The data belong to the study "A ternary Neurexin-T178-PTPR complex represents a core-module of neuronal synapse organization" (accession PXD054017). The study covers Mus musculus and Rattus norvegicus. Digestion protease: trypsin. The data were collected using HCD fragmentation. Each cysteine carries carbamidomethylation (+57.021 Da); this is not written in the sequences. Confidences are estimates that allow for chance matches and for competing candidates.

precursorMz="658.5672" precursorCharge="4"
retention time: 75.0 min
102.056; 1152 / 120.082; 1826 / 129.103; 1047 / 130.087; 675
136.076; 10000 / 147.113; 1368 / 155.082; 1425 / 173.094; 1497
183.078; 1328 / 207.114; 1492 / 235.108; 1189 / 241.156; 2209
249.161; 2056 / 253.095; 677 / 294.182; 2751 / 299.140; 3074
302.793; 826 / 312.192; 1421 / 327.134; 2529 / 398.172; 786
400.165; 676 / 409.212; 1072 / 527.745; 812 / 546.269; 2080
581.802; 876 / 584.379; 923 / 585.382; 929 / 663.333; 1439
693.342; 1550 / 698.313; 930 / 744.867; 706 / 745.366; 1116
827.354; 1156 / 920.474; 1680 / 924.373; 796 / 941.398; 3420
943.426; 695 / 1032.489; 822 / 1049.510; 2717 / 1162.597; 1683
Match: EAGSQKDENLAYYIENLFHDFK (0.90)
PTMs: none
Formula: C119H171N29O39
Calculated monoisotopic mass: 2630.2289 Da
Precursor mass error: +4.1 ppm
Intensity explained: 78%
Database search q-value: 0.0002
Protein: Transferrin receptor protein 1 (Tfrc, Q99376)
Position in protein: 158-179
Taxon: Rattus norvegicus
Precursor neutral mass: 2630.240 Da
Order not fixed by the main ion series: E1-A11, N16-L17
Peak assignments:
102.056; 1152 a1 / 120.082; 1826 immonium F / 129.103; 1047 y1-H2O / 130.087; 675 y1-NH3
136.076; 10000 immonium Y / 147.113; 1368 y1 / 155.082; 1425 ? / 173.094; 1497 a2
183.078; 1328 b2-H2O / 207.114; 1492 int. AY-CO / 235.108; 1189 int. AY / 241.156; 2209 ?
249.161; 2056 ? / 253.095; 677 int. HD / 294.182; 2751 y2 / 299.140; 3074 ?
302.793; 826 ? / 312.192; 1421 ? / 327.134; 2529 b4-H2O / 398.172; 786 int. AYY
400.165; 676 int. FHD / 409.212; 1072 y3 / 527.745; 812 b10-H2O^2+ / 546.269; 2080 y4
581.802; 876 y9^2+ / 584.379; 923 ? / 585.382; 929 ? / 663.333; 1439 y10^2+
693.342; 1550 y5 / 698.313; 930 b7-H2O / 744.867; 706 y11^2+ / 745.366; 1116 y11^2+ iso1
827.354; 1156 b8-H2O / 920.474; 1680 y7 / 924.373; 796 ? / 941.398; 3420 b9-H2O
943.426; 695 ? / 1032.489; 822 y8-NH3 / 1049.510; 2717 y8 / 1162.597; 1683 y9